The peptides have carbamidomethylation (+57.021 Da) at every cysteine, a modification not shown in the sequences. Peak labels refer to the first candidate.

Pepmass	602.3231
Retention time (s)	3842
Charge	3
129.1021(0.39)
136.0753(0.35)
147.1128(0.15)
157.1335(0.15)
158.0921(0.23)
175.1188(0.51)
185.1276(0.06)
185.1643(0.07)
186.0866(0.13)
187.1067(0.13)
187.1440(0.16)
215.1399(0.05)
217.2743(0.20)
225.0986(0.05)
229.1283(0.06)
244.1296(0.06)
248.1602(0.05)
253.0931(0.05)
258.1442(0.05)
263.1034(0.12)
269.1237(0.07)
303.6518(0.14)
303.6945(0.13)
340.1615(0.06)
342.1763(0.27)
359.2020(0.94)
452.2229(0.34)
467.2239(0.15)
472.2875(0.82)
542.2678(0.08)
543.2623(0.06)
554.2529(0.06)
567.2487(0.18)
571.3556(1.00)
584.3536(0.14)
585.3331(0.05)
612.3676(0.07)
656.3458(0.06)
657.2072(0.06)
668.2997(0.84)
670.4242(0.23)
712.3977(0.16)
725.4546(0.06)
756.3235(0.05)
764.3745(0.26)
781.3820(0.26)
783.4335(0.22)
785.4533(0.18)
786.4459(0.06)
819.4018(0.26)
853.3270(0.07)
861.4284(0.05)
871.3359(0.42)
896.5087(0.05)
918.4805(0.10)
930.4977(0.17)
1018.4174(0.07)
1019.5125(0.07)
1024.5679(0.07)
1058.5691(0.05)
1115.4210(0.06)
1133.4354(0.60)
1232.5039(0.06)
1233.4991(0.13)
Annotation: 668.2997 -> y5; 175.1188 -> y1; 136.0753 -> Y immonium; 452.2229 -> y3; 781.3820 -> y6; 158.0921 -> y1-NH3; 567.2487 -> y4; 1024.5679 -> b9; 612.3676 -> b5; 725.4546 -> b6; 896.5087 -> b8
Candidate: KLLQELGNQITDYNR
Match probability: 99%
Alternative assignments: -
PTMs: none; Elemental formula: C78H129N23O26; Calculated mass: 1803.9479 Da; Matched intensity: 24%; Bond coverage: 8 of 14; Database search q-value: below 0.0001; Species: Streptococcus mutans; Neutral mass: 1803.947 Da; Stretches of unproven order: K1-E5, G7-N8, Y13-N14

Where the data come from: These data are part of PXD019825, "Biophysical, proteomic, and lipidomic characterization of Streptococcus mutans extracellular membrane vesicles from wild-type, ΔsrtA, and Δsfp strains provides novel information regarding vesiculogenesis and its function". Source species: Streptococcus mutans serotype C. Conditions of this sample: material: cytoplasmic membrane; medium: Terleckyj defined medium; genotype: wild type. Protein digestion was performed with trypsin. Source instrument: Q Exactive HF.